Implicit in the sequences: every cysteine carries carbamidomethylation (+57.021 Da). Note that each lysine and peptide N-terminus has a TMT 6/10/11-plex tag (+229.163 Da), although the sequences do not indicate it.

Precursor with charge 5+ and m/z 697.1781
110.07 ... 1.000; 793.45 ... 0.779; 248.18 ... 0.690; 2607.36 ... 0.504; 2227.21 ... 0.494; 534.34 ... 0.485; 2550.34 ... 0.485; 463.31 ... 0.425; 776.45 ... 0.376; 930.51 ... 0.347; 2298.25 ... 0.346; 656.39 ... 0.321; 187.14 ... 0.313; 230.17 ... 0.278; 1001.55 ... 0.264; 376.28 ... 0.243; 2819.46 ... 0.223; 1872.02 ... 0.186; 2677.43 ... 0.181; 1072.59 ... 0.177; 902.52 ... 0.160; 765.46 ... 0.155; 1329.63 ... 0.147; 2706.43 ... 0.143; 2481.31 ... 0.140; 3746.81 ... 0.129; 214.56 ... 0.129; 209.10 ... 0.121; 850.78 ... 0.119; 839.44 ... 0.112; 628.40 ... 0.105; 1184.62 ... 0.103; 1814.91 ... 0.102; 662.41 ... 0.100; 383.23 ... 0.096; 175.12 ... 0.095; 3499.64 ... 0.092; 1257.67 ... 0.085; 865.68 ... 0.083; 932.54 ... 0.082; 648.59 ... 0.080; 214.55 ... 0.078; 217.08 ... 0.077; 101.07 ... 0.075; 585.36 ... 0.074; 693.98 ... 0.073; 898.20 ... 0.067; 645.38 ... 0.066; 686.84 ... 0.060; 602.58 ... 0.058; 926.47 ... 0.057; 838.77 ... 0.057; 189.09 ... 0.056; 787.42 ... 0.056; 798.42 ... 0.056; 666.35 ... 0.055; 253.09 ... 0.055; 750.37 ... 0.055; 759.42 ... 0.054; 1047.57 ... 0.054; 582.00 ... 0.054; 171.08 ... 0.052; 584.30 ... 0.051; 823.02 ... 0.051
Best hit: LGQGAHHAAGQAGKELQNAHN[Deamidated]GVNQASK (near certain)
Mods: deamidation on N21
Mass error: -0.1 ppm
Intensity explained: 71%
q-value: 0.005
Taxon: Homo sapiens
Precursor neutral mass: 3480.854 Da
Explained peaks:
mz,ion
376.28,y1
463.31,y2
534.34,y3
662.41,y4
776.45,y5
932.54,y7
1047.57,y8
1184.62,y9
2481.31,y20
585.36,b4
656.39,b5
793.45,b6
930.51,b7
1001.55,b8
1072.59,b9
1257.67,b11
1872.02,b15
2227.21,b18
2298.25,b19
2550.34,b21
850.78,b21+++
2607.36,b22
2706.43,b23
645.38,y4-NH3
759.42,y5-NH3
584.30,y9-NH3++
628.40,a5
765.46,a6
902.52,a7
209.10,int. AH
253.09,int. HN[Deamidated]
101.07,immonium Q
110.07,immonium H
230.17,cleaved tag

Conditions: Species: Homo sapiens. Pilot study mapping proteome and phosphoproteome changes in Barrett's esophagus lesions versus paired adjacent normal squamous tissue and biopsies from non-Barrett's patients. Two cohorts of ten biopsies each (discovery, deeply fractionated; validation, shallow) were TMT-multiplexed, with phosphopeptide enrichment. The digest was prepared with trypsin. The peptides were measured on Q Exactive HF-X. Peaks come from MaxQuant's processed lists, in which most multiply charged fragments are given as 1+.